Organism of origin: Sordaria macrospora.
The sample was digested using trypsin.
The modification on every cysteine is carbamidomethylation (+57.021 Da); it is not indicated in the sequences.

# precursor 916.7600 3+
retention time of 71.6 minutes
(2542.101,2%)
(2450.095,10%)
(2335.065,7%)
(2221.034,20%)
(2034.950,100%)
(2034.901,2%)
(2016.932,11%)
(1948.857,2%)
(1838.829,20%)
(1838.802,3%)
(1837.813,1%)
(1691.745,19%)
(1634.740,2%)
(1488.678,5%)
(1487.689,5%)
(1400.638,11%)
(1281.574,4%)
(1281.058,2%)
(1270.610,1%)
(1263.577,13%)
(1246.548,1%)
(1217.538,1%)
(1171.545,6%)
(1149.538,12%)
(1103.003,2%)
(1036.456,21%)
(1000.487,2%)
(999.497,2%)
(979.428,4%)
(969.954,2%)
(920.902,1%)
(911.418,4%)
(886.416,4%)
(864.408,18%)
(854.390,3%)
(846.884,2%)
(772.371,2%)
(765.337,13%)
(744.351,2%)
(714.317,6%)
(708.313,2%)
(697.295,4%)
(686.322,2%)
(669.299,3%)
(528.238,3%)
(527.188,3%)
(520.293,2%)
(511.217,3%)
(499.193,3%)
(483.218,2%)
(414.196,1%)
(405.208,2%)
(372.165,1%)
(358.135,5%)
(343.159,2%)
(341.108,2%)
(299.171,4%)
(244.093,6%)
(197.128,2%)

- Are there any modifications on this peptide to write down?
  Negative.

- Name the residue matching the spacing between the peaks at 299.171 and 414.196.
  For a gap of 115.025, the match is aspartate (D), with residue mass 115.027.

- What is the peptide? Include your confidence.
  AVQDNWPVFGFSHNLGDVGSSETER (confidence 99%)

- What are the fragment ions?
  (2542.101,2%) [n/a]
(2450.095,10%) [y22]
(2335.065,7%) [y21]
(2221.034,20%) [y20]
(2034.950,100%) [y19]
(2034.901,2%) [n/a]
(2016.932,11%) [y19-H2O]
(1948.857,2%) [n/a]
(1838.829,20%) [y17]
(1838.802,3%) [n/a]
(1837.813,1%) [n/a]
(1691.745,19%) [y16]
(1634.740,2%) [y15]
(1488.678,5%) [n/a]
(1487.689,5%) [y14]
(1400.638,11%) [y13]
(1281.574,4%) [n/a]
(1281.058,2%) [y23-NH3^2]
(1270.610,1%) [n/a]
(1263.577,13%) [y12]
(1246.548,1%) [y12-NH3]
(1217.538,1%) [n/a]
(1171.545,6%) [n/a]
(1149.538,12%) [y11]
(1103.003,2%) [n/a]
(1036.456,21%) [y10]
(1000.487,2%) [n/a]
(999.497,2%) [n/a]
(979.428,4%) [y9]
(969.954,2%) [n/a]
(920.902,1%) [n/a]
(911.418,4%) [y17-NH3^2]
(886.416,4%) [n/a]
(864.408,18%) [y8]
(854.390,3%) [n/a]
(846.884,2%) [n/a]
(772.371,2%) [n/a]
(765.337,13%) [y7]
(744.351,2%) [y14^2]
(714.317,6%) [b6]
(708.313,2%) [y6]
(697.295,4%) [b6-NH3]
(686.322,2%) [a6]
(669.299,3%) [n/a]
(528.238,3%) [b5]
(527.188,3%) [n/a]
(520.293,2%) [n/a]
(511.217,3%) [b5-NH3]
(499.193,3%) [n/a]
(483.218,2%) [n/a]
(414.196,1%) [b4]
(405.208,2%) [y3]
(372.165,1%) [internal FSH]
(358.135,5%) [internal QDN]
(343.159,2%) [internal VQD]
(341.108,2%) [n/a]
(299.171,4%) [b3]
(244.093,6%) [internal QD]
(197.128,2%) [internal PV]

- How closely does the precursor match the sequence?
  The deviation from the calculated m/z of 916.7598 is +0.2 ppm.

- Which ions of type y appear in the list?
  y3, y6, y7, y8, y9, y10, y11, y12, y13, y14, y15, y16, y17, y19, y20, y21 and y22.